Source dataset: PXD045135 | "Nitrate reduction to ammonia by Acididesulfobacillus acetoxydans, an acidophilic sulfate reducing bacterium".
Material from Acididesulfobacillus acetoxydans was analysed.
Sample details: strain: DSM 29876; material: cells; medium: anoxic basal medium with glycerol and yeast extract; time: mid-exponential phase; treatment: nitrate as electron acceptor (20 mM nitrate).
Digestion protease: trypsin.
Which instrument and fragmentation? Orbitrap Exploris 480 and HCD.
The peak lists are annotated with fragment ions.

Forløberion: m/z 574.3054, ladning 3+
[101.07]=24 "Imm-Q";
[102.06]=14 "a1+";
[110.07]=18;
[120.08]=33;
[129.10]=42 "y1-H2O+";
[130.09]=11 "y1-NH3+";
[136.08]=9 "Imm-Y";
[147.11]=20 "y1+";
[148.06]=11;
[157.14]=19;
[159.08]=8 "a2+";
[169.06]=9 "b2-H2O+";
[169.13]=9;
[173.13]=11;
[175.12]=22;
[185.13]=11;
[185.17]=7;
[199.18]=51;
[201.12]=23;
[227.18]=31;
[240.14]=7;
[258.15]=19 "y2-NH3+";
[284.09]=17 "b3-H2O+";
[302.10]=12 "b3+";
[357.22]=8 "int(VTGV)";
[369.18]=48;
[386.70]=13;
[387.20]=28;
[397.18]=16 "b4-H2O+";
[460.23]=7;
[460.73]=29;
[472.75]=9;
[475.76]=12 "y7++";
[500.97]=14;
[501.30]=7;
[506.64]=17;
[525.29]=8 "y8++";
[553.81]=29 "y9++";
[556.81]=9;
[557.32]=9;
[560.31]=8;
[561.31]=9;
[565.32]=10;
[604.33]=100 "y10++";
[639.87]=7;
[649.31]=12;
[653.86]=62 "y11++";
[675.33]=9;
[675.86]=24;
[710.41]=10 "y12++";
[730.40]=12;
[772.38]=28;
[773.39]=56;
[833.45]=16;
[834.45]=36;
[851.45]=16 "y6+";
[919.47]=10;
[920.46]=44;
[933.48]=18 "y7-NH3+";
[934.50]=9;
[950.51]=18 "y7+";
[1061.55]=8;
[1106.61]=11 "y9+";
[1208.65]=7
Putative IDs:
* EGDIVTGVVQRYEQK, 99%
Modified residues: none
Monoisotopic mass: 1719.8792 Da
Error: +8.8 ppm
Matched intensity: 40%
Source protein: Transcription termination/antitermination protein NusA (nusA, A0A8S0X0F1)
Residues: 134-148
Stretches of unproven order: E1-D3, Q10-Q14